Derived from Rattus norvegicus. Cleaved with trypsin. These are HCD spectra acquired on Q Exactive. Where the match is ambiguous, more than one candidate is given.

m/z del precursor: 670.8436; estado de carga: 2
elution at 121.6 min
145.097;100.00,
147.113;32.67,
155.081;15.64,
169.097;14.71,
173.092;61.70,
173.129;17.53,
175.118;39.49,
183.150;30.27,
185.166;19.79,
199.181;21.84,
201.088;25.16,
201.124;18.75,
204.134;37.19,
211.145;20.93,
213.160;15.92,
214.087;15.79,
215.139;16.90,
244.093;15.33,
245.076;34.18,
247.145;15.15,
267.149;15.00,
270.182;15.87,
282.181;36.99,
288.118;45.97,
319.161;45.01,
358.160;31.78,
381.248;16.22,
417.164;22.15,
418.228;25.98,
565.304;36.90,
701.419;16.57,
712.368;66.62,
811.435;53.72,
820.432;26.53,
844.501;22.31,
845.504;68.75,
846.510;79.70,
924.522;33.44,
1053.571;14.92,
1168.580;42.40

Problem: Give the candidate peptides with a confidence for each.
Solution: TADELVFFVN(deam)GK
Assignment confidence: 99%

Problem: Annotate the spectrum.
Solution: y_1 (147.113); y_2 (204.134); y_3 (319.161); y_4 (418.228); y_5 (565.304); y_6 (712.368); y_7 (811.435); y_8 (924.522); y_9 (1053.571); y_10 (1168.580); b_2 (173.092); b_3 (288.118); b_4 (417.164); b_2-H2O (155.081); a_2 (145.097); internal LV-CO (185.166); internal LV (213.160); internal DE (245.076); internal VF (247.145); internal DEL (358.160)

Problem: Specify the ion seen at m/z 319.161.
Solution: Identity of m/z 319.161: y_3 - the last 3 residues (NGK), charge 1+.